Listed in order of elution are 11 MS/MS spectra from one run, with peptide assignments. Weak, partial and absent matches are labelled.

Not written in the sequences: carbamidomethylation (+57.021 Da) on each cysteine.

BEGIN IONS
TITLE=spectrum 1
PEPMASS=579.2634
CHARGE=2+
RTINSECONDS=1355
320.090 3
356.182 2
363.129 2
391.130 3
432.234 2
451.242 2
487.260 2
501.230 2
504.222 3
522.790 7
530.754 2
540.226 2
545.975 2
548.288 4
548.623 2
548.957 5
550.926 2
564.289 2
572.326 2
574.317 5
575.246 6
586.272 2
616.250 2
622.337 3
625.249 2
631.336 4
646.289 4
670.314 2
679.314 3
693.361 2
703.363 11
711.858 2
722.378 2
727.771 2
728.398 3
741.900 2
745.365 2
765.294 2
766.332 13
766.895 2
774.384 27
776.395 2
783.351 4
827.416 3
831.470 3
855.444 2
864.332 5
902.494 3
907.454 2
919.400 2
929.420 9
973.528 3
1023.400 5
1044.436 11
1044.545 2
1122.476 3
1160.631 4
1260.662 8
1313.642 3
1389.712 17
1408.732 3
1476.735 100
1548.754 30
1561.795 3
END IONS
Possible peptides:
* IDYSDNQFR - 0.90
Mass error: -2.3 ppm
Source protein: histidine kinase (SAMN05444388_10556, A0A1M5NLP8)
Identified fragments: 432.234: y3-H2O | 564.289: y4 | 679.314: y5 | 929.420: y7 | 1044.436: y8

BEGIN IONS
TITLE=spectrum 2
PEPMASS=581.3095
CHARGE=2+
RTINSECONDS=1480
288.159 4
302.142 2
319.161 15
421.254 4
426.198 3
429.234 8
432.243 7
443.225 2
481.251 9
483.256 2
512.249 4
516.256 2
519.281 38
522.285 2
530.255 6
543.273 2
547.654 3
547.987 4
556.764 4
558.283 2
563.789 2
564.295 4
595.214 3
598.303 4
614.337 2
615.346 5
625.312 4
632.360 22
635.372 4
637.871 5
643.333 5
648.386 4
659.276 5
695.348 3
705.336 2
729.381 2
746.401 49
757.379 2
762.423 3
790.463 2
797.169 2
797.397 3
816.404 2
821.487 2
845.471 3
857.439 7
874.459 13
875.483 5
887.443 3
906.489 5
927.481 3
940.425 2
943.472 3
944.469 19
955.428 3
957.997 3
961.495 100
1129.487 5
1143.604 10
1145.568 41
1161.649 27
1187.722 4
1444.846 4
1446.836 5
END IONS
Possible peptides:
* SISQNISIDGK - 0.99
Mass error: +0.6 ppm
Source protein: Carbohydrate family 9 binding domain-like (SAMN05444388_101140, A0A1M5FWE4)
Identified fragments: 288.159: b3 | 319.161: y3 | 429.234: int(ISID) | 432.243: y4 | 443.225: int(ISQN) | 481.251: y9 2+ | 512.249: b5-H2O | 519.281: y5 | 530.255: b5 | 615.346: a6 | 632.360: y6 | 643.333: b6 | 729.381: y7-NH3 | 746.401: y7 | 857.439: y8-NH3 | 874.459: y8 | 943.472: y9-H2O | 944.469: y9-NH3 | 961.495: y9

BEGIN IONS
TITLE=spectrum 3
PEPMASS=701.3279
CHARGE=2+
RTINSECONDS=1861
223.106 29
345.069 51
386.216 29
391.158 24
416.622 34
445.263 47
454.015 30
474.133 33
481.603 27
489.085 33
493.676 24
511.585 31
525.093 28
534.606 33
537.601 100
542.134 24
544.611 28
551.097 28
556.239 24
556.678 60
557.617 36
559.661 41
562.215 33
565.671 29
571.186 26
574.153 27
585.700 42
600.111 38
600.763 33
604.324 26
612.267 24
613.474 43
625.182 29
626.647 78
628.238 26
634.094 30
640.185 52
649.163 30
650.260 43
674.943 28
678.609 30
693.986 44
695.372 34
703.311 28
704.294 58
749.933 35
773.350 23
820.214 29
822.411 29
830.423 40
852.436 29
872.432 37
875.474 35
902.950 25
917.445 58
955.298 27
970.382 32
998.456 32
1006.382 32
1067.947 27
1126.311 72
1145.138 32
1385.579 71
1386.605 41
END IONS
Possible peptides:
* SYSFSPISSPDSK - 0.60
Identified fragments: 223.106: a2 | 830.423: y8 | 917.445: y9

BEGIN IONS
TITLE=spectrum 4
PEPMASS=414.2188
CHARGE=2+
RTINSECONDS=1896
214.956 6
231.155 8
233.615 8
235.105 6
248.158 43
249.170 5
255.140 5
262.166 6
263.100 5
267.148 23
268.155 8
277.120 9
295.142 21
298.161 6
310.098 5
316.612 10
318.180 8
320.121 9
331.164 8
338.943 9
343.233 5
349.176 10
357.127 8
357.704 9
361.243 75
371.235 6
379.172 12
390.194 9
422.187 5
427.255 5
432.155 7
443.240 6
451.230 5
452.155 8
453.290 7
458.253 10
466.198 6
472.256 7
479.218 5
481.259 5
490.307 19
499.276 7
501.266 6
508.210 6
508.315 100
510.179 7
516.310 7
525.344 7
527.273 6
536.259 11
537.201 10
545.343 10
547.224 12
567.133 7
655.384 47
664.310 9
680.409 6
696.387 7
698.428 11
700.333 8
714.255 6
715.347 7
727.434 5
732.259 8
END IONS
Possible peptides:
* GDFFITK - 0.95
Mass error: +0.7 ppm
Identified fragments: 248.158: y2 | 320.121: b3 | 343.233: y3-H2O | 361.243: y3 | 490.307: y4-H2O | 508.315: y4 | 655.384: y5

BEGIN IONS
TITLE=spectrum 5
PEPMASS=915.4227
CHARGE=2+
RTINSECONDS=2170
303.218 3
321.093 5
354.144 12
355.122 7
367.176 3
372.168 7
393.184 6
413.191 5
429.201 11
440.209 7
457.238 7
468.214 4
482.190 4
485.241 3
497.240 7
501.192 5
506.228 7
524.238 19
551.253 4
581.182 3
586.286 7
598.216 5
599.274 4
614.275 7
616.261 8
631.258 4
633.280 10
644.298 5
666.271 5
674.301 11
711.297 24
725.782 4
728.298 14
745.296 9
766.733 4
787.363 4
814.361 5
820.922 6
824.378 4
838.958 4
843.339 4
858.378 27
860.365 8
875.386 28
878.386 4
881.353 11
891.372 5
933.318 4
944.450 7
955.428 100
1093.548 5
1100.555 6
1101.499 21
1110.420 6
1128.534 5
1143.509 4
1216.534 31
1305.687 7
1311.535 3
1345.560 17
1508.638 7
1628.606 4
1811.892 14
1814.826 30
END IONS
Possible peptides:
* GQGEIENFPGNYSDFR - 0.90
Mass error: +16.0 ppm
Source protein: ATP-binding cassette, subfamily F, uup (SAMN05444388_102577, A0A1M5JKT1)
Identified fragments: 354.144: b4-H2O | 355.122: b4-NH3 | 429.201: int(GEIE) | 457.238: a5 | 468.214: b5-NH3 | 485.241: b5 | 506.228: y4-H2O | 524.238: y4 | 586.286: a6 | 614.275: b6 | 711.297: b7-NH3 | 814.361: y14-NH3 2+ | 858.378: y7 | 875.386: b8 | 878.386: y15-NH3 2+ | 955.428: y8 | 1143.509: b11 | 1216.534: y10 | 1345.560: y11 | 1508.638: b14

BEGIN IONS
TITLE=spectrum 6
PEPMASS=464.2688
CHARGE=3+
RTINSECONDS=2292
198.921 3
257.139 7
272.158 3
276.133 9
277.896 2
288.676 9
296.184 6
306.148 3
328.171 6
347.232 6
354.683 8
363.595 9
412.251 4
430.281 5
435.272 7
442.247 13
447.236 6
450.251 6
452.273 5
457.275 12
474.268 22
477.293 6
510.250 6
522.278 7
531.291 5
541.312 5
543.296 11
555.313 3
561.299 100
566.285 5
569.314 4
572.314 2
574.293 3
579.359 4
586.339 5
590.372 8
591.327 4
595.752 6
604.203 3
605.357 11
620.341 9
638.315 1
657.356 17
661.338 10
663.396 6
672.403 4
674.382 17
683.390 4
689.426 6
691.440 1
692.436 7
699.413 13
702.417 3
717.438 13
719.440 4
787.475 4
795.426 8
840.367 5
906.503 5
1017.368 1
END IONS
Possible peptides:
* KSQLFLISEAVR - 0.90
Mass error: -9.6 ppm
Source protein: L-aspartate oxidase (SAMN05444388_11231, A0A1M5TTA7)
Identified fragments: 457.275: b4 | 474.268: y4 | 543.296: y5-H2O | 561.299: y5 | 586.339: b5-H2O | 657.356: y6-NH3 | 674.382: y6 | 699.413: b6-H2O | 717.438: b6 | 787.475: y7

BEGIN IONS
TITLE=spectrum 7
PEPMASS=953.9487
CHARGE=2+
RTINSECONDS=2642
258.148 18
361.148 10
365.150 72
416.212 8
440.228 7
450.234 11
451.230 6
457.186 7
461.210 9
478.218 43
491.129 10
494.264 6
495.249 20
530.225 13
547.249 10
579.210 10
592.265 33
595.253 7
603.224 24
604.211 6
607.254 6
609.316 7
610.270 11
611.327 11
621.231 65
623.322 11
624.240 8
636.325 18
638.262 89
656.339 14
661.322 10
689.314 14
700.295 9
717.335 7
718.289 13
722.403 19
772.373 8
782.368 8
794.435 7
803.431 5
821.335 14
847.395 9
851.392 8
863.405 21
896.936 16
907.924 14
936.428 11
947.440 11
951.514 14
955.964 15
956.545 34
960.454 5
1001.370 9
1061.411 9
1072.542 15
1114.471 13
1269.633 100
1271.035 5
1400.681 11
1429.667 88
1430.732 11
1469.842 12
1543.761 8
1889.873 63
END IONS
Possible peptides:
* SYNLCPTDYALGLYEK - 0.90
Mass error: +0.5 ppm
Source protein: Starch-binding associating with outer membrane (SAMN05444388_1079, A0A1M5QF66)
Identified fragments: 258.148: y2-H2O | 365.150: b3 | 461.210: b4-NH3 | 609.316: y5 | 610.270: a5 | 621.231: b5-NH3 | 638.262: b5 | 661.322: int(PTDYAL) | 718.289: b6-NH3 | 722.403: y6 | 1114.471: b9 | 1269.633: y11 | 1429.667: y12

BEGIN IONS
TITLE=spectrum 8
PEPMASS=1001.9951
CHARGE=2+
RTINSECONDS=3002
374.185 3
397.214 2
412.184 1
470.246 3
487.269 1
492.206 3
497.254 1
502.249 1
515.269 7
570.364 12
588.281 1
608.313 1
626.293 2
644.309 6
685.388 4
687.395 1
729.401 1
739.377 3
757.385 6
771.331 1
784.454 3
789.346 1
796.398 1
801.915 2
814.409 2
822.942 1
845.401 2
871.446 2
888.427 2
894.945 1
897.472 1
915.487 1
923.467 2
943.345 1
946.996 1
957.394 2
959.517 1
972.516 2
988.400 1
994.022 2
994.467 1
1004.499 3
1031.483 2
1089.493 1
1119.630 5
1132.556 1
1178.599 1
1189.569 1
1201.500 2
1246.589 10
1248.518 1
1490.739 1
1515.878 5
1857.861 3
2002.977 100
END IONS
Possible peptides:
* GTGWLEIGGCGMVDPNVLK - 0.99
Mass error: +5.2 ppm
Source protein: Phenylalanine--tRNA ligase alpha subunit (pheS, A5FLW1)
Identified fragments: 487.269: a5 | 497.254: b5-H2O | 515.269: b5 | 570.364: y5 | 626.293: b6-H2O | 644.309: b6 | 685.388: y6 | 739.377: b7-H2O | 757.385: b7 | 784.454: y7 | 796.398: b8-H2O | 814.409: b8 | 871.446: b9 | 897.472: y8-H2O | 915.487: y8 | 972.516: y9 | 1132.556: y10 | 1189.569: y11 | 1201.500: b12-H2O | 1246.589: y12 | 2002.977: precursor

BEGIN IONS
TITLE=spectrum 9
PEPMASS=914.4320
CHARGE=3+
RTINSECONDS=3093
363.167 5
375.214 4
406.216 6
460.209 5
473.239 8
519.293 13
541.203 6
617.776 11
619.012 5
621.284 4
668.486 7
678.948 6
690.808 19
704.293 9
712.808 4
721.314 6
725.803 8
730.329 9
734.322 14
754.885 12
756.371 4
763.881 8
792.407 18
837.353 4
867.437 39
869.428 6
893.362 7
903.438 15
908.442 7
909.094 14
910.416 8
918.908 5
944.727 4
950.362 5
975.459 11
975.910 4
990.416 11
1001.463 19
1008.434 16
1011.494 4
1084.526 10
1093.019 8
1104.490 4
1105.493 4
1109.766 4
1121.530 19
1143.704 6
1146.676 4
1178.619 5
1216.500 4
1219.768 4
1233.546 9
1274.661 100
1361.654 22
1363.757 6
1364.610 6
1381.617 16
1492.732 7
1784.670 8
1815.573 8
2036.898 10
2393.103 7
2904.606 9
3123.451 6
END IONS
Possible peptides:
* TDGNLGYDTAPQFSPTGNLSWLQMK - 0.90
Mass error: -2.2 ppm
Source protein: Dipeptidyl aminopeptidase/acylaminoacyl peptidase (SAMN05444388_111135, A0A1M5THK4)
Identified fragments: 363.167: int(QFS) | 406.216: y3 | 519.293: y4 | 704.293: b7-NH3 | 721.314: b7 | 754.885: y13 2+ | 792.407: y6 | 867.437: y15 2+ | 908.442: precursor-H2O 3+ | 990.416: b10-H2O | 1008.434: b10 | 1105.493: b11 | 1216.500: b12-NH3 | 1233.546: b12 | 1274.661: y11 | 2036.898: b20

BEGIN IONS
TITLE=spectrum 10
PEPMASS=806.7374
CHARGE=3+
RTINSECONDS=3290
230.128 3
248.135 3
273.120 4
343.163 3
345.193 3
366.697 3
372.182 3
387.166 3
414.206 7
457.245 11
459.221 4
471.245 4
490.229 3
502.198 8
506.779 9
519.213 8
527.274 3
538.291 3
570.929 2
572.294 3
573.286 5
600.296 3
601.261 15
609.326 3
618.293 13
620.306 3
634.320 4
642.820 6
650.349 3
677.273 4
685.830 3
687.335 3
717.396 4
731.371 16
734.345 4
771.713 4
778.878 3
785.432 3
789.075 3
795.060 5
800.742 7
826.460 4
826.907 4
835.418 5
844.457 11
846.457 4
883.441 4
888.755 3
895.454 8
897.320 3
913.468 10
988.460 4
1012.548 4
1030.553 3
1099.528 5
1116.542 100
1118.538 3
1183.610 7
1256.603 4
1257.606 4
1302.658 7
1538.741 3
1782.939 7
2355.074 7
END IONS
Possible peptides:
* QFQDVLLSVNGTPGNFYDYLK - 0.90
Mass error: +0.0 ppm
Source protein: Quinol:cytochrome c oxidoreductase iron-sulfur protein (SAMN05444388_101280, A0A1M5G6W1)
Identified fragments: 248.135: a2 | 273.120: int(NGT) | 343.163: int(QDV) | 387.166: b3-NH3 | 490.229: int(FQDV) | 502.198: b4-NH3 | 519.213: b4 | 538.291: y4 | 600.296: y10-H2O 2+ | 601.261: b5-NH3 | 618.293: b5 | 685.830: y12-H2O 2+ | 731.371: b6 | 778.878: y14-H2O 2+ | 800.742: precursor-H2O 3+ | 826.460: b7-H2O | 835.418: y15-H2O 2+ | 844.457: b7 | 913.468: b8-H2O | 1012.548: b9-H2O | 1030.553: b9 | 1099.528: y9-NH3 | 1116.542: y9 | 1183.610: b11-H2O | 1256.603: y11-H2O | 1257.606: y11-H2O isotope | 1302.658: b12 | 1782.939: y16-H2O

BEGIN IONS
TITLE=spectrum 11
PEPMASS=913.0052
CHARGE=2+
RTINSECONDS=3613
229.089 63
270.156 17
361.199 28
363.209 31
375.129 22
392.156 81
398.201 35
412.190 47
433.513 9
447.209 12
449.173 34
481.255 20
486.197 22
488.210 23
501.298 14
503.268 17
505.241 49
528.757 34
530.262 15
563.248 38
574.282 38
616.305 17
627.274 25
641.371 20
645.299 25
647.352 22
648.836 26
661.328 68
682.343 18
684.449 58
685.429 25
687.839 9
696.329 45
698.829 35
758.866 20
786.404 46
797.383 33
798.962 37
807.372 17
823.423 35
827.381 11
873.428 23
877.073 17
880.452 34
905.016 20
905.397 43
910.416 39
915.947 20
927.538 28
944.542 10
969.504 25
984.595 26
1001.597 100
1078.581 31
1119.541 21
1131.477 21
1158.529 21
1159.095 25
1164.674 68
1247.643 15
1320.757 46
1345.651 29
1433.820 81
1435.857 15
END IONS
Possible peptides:
* NNYIGVYGFLPLIVDK - 0.90
Mass error: +7.5 ppm
Source protein: Outer membrane protein beta-barrel domain-containing protein (Fjoh_3792, A5FDB6)
Identified fragments: 229.089: b2 | 375.129: b3-NH3 | 392.156: b3 | 488.210: b4-NH3 | 501.298: y9 2+ | 505.241: b4 | 661.328: b6 | 798.962: y14 2+ | 807.372: b7-NH3 | 927.538: y8-NH3 | 984.595: y9-NH3 | 1001.597: y9 | 1164.674: y10 | 1320.757: y12 | 1433.820: y13

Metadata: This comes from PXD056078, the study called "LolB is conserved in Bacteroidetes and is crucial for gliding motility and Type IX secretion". Organism: Flavobacterium johnsoniae. Digestion enzyme: trypsin. Note that the instrument was timsTOF Pro.